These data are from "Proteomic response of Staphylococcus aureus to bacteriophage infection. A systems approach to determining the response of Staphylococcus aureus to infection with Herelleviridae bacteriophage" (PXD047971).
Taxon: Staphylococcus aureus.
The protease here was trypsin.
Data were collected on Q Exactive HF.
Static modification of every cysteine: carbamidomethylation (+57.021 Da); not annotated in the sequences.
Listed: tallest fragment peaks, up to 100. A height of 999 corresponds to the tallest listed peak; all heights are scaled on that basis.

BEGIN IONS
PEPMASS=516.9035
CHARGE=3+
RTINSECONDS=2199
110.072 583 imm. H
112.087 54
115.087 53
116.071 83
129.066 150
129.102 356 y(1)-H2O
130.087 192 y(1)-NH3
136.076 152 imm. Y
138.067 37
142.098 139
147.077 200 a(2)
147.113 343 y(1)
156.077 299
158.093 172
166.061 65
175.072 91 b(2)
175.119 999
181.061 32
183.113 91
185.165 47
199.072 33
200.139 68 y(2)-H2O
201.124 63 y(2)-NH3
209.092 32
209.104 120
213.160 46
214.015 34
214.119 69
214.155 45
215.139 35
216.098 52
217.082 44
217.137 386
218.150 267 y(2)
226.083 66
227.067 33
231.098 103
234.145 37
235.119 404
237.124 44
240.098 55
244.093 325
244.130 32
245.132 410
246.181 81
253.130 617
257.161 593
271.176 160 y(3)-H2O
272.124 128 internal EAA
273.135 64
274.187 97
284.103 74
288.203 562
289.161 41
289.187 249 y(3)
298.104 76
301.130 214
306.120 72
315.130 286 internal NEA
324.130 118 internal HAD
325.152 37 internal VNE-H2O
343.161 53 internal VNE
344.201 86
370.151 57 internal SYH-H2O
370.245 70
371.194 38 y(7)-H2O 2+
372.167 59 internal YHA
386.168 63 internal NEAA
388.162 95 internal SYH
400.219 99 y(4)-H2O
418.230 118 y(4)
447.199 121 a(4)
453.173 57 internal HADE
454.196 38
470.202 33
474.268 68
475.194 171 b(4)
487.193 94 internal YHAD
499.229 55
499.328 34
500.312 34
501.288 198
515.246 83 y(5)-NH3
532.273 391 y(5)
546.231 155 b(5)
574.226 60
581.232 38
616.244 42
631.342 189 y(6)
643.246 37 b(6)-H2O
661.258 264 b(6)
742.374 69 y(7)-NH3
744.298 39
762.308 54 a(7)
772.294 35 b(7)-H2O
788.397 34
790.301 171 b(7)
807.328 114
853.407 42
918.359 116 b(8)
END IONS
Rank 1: SSYHADEQVNEAAK
Confidence: 99%
Mods: none; Formula: C64H97N19O26; Monoisotopic mass: 1547.6852 Da; Precursor mass error: +2.2 ppm; Matched intensity: 42%; Cleavages seen: 11 of 13; Source protein: Lipoyl synthase (lipA, P65285); Protein positions: 280-293; Measured neutral mass: 1547.689 Da